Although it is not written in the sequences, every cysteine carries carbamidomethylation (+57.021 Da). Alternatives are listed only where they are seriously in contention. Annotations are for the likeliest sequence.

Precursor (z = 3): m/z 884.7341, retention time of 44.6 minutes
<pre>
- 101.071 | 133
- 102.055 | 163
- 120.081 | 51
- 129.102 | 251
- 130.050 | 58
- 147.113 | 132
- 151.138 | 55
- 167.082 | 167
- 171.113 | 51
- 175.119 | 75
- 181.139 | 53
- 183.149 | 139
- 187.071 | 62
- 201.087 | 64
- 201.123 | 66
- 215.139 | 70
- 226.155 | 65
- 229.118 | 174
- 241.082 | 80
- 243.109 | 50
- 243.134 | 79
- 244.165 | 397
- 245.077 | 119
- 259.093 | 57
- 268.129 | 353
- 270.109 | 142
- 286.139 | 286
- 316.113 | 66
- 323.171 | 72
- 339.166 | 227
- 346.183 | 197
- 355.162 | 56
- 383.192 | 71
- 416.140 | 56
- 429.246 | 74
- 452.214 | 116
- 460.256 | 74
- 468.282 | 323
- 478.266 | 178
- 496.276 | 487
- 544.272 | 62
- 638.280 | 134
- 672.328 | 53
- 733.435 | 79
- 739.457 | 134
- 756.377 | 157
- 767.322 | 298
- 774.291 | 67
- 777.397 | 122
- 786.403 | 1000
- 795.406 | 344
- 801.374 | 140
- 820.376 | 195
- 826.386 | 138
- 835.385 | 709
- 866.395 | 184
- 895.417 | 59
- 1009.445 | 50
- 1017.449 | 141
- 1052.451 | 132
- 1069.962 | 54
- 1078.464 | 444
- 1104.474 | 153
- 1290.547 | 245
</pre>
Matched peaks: y1 +K (147.113), y2 +P (244.165), y4 +NA (429.246), y5 +D (544.272), y6 +Q (672.328), y7 +E (801.374), y9 +SE (1017.449), y10 +S (1104.474), y12 +GE (1290.547), y20²⁺ (1078.464), b3 +PST (286.139), b4 +P (383.192), b5 +I (496.276), y1-H2O (129.102), y2-H2O (226.155), y20-NH3²⁺ (1069.962), b2-H2O (167.082), b3-H2O (268.129), b5-H2O (478.266), a5 (468.282), int(EGE) (316.113), int(PPQ) (323.171), int(PQE) (355.162), int(PPQE) (452.214), int(PPQEGE) (638.280), imm Q (101.071), imm E (102.055)
Rank 1: PSTPIPPQEGEEVGESSEEQDNAPK as its M+1 isotope (highly likely)
Calculated monoisotopic mass: 2650.1882 Da
Matched intensity: 46%
Bond coverage: 12 of 24
Protein: Tight junction protein 2 (TJP2, Q9UDY2)
Position in protein: 1052-1076
Species: Homo sapiens

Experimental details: The sample derives from Homo sapiens. Conditions of this sample: material: T lymphocyte nuclei; extract: TiO2 phosphopeptide enrichment; silac mix: resting vs IL-2 stimulated 5 min. The proteins had been digested by trypsin. Fragmentation was done with HCD.